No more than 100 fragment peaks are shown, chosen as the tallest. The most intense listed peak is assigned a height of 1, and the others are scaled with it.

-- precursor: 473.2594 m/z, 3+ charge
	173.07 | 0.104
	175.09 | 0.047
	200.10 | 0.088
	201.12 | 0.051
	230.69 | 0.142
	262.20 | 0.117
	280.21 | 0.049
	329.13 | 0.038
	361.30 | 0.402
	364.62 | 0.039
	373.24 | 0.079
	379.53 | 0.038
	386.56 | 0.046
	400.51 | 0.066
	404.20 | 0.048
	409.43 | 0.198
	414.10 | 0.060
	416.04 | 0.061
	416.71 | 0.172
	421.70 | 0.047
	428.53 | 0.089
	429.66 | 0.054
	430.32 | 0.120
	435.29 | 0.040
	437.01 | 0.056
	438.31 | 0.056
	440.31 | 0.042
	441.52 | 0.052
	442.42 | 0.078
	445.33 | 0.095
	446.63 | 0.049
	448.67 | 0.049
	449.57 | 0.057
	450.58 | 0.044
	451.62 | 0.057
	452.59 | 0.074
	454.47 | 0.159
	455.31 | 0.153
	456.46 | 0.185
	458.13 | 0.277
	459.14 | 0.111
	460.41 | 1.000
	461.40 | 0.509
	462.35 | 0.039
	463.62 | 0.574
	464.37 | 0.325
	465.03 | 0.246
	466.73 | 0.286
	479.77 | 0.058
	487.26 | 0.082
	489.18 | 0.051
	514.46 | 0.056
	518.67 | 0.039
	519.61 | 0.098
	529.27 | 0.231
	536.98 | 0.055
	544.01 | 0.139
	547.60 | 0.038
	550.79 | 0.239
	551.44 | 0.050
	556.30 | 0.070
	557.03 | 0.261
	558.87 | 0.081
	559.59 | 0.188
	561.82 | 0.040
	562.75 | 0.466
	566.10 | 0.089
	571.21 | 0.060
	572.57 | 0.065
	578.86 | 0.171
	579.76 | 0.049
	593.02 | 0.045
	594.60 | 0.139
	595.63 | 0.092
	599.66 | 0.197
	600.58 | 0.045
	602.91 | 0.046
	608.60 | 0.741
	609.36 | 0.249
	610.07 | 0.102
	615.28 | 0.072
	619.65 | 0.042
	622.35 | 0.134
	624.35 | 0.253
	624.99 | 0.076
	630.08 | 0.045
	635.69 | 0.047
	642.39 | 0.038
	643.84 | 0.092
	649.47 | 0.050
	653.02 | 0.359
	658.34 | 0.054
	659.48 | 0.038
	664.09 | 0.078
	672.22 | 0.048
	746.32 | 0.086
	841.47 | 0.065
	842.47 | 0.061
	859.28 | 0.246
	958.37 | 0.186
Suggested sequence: SITNASGDLVVVSR
Confidence: 0.99
PTMs: none
Molecular formula: C59H104N18O22
Error: -0.6 ppm
Observed mass: 1416.756 Da
Order taken from the database: S1-T3, N4-A5, S6-D8
Explained peaks:
175.09	y1
230.69	y4²⁺
262.20	y2
361.30	y3
430.32	b9²⁺
460.41	y4
466.73	y9²⁺
487.26	b5
529.27	b11²⁺
558.87	y11²⁺
559.59	y5
578.86	b12²⁺
622.35	b13²⁺
746.32	b8

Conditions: The study covers Bathymodiolus thermophilus and Bathymodiolus azoricus. Sample conditions: material: gill tissue. Digestion of the proteins employed trypsin. Fragments were measured at unit resolution, so match them within 0.5 m/z.